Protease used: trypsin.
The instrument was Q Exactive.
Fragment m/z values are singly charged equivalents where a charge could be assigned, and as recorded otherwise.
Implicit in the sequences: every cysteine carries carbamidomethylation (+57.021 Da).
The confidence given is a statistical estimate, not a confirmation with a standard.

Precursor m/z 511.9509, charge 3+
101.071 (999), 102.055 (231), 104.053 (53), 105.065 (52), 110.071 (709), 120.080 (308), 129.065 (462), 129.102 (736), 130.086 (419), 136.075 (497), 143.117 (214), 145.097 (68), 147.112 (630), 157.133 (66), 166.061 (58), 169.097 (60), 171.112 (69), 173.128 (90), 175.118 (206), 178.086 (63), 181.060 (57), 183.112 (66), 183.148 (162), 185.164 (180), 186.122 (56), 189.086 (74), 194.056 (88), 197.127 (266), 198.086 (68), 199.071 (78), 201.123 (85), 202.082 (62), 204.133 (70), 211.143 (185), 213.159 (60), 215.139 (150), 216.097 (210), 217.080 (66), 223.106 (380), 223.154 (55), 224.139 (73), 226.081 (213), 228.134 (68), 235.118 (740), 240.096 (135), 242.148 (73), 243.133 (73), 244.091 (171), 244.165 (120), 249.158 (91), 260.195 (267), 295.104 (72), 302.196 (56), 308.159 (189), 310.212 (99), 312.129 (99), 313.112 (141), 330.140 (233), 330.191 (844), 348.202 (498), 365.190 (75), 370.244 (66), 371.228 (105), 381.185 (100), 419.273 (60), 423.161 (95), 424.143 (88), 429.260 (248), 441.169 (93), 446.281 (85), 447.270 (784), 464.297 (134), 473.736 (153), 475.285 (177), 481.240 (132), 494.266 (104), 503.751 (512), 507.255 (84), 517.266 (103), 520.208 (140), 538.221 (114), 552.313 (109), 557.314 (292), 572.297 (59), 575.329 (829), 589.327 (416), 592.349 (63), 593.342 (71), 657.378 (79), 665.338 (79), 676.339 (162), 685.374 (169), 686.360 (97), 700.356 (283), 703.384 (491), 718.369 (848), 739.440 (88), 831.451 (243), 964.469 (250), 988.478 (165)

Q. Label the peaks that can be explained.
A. Q immonium at 101.071, y6 at 718.369, b3-18 at 330.191, b5 at 575.329, b4 at 447.270, b2 at 235.118, y1-18 at 129.102, H immonium at 110.071, y1 at 147.112, b3 at 348.202, b6 at 703.384, y1-17 at 130.086, y5 at 589.327, b5-18 at 557.314, y6-18 at 700.356, y2 at 260.195, b4-18 at 429.260, y7 at 831.451, internal-NSQ at 330.140, E immonium at 102.055, internal-EN-18 at 226.081, internal-SQ at 216.097, internal-PL at 211.143, internal-LV-28 at 185.164, y4 at 475.285, internal-EN at 244.091, b6-18 at 685.374, internal-PL-28 at 183.148, internal-IE-28 at 215.139, y3-17 at 371.228, internal-PLV at 310.212, internal-NSQ-18 at 312.129, b6-17 at 686.360, b4^2 at 224.139, internal-QI at 242.148, internal-IE at 243.133, internal-VQ at 228.134, internal-SQ-18 at 198.086, y3-18 at 370.244, internal-NS at 202.082, internal-LV at 213.159, a4 at 419.273, y5-17 at 572.297

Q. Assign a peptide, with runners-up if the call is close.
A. HPLVQQIENSQLK
Posterior probability: 0.99
Competing matches: n/a

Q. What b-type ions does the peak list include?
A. b2, b3, b4, b5 and b6.

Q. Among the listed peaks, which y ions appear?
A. y1, y2, y4, y5, y6 and y7.

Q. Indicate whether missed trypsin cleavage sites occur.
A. It has none.